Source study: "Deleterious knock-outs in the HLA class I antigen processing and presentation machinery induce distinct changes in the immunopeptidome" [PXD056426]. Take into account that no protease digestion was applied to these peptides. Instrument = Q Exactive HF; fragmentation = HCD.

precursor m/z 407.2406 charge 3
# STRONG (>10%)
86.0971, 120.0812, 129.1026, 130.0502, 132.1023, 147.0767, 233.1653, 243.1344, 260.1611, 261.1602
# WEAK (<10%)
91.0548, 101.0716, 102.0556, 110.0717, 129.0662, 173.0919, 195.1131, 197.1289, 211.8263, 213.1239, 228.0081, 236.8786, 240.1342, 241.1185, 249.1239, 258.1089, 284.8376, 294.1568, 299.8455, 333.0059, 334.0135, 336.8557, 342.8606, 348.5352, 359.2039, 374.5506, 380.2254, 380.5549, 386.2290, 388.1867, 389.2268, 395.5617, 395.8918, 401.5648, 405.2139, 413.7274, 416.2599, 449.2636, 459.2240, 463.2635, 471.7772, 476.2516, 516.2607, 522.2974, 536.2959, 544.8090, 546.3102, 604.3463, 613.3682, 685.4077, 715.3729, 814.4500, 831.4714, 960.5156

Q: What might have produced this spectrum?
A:
- KEFAKKVQEL | very high

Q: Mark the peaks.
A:
86.0971 → imm. L/I
101.0716 → imm. Q
102.0556 → imm. E
120.0812 → imm. F
132.1023 → y1
240.1342 → b2-18
241.1185 → b2-17
243.1344 → y2-18
388.1867 → b3-17
401.5648 → p-17(3+)
405.2139 → b3
416.2599 → b7(2+)
459.2240 → b4-17
471.7772 → b8-17(2+)
476.2516 → b4
536.2959 → b9-17(2+)
544.8090 → b9(2+)
546.3102 → y9(2+)
604.3463 → b5

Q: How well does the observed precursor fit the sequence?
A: Expected m/z 407.2397; deviation +2.2 ppm.

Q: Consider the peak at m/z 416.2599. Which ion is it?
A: The peak at m/z 416.2599 is assigned to b7(2+), which represents the first 7 residues (KEFAKKV), charge 2+.